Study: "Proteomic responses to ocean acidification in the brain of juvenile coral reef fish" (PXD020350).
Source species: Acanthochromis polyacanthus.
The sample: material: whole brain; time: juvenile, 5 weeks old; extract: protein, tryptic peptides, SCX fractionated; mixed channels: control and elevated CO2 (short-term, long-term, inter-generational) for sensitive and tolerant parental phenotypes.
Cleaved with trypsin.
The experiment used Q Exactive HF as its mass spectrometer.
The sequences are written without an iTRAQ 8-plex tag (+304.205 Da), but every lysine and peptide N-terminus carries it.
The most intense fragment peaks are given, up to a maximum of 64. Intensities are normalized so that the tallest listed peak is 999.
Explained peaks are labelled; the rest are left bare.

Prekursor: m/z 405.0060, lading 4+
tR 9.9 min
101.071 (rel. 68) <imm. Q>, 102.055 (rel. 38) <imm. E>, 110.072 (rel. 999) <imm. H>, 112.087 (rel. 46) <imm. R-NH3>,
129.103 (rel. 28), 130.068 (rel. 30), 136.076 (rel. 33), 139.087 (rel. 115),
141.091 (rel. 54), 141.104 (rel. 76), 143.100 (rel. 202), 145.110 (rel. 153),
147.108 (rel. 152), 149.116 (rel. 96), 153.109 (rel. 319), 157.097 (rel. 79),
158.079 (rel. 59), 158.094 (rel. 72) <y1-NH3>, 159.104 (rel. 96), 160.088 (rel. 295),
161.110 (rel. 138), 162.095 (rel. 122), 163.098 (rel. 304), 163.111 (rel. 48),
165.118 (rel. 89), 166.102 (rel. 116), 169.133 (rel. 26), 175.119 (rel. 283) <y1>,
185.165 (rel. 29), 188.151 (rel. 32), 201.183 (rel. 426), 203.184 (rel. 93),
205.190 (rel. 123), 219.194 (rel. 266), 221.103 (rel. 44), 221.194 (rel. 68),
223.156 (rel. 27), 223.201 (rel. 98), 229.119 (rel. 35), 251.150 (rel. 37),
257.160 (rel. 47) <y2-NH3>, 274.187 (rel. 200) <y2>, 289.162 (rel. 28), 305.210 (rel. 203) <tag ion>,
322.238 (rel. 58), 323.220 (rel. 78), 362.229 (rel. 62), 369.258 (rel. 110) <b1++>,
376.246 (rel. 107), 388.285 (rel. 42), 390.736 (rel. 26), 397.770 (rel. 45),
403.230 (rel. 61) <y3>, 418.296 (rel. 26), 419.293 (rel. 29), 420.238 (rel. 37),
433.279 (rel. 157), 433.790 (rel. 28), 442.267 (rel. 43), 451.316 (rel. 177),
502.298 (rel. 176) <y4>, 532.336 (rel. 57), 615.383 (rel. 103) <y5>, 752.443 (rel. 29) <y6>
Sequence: KQHLVEVR
Confidence: 99%
Calculated mass: 1615.9983 Da
Precursor mass error: -2.1 ppm
Protein match: Cytoplasmic dynein 1 heavy chain 1 (A0A3Q1GM75)
Position in protein: 3291-3298
Species: Acanthochromis polyacanthus